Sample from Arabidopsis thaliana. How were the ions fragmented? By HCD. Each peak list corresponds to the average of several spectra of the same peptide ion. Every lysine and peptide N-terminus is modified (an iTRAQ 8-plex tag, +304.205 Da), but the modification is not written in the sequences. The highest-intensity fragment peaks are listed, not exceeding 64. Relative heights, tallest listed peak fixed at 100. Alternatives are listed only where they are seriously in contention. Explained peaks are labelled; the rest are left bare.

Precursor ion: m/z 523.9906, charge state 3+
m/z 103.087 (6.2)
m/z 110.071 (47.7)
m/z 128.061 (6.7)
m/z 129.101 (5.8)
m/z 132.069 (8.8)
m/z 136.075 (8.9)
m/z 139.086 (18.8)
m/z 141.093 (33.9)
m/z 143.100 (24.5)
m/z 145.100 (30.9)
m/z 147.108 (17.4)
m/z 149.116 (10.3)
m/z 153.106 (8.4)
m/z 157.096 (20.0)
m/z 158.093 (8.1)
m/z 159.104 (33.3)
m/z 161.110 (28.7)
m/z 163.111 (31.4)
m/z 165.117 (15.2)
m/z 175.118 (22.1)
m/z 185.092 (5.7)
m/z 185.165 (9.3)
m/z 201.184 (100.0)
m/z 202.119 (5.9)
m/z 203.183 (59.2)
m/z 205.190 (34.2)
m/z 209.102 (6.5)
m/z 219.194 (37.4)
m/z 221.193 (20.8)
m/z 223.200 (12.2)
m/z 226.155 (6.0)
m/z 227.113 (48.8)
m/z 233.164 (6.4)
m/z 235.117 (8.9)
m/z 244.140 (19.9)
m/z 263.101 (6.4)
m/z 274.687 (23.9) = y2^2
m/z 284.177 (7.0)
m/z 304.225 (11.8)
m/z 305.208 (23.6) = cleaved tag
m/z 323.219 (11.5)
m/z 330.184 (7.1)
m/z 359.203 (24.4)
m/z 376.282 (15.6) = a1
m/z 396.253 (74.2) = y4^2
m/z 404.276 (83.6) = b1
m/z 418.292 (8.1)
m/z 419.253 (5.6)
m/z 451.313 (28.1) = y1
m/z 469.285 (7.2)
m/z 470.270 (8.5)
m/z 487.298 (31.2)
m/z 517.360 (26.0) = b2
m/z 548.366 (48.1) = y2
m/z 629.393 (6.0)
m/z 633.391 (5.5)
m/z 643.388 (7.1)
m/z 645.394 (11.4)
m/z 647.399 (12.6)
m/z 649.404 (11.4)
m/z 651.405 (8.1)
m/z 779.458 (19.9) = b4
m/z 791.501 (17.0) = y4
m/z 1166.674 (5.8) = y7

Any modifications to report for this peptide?
No modification to report.

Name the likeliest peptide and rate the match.
VLFDSRPK
Conf.: high

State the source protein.
Glutathione S-transferase F8, chloroplastic (GSTF8, Q96266), residues 233 to 240.

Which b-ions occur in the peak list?
b1, b2 and b4.

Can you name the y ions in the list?
y1, y2, y4 and y7.

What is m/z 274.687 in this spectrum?
m/z 274.687 is y2^2: the last 2 residues (PK), charge 2+.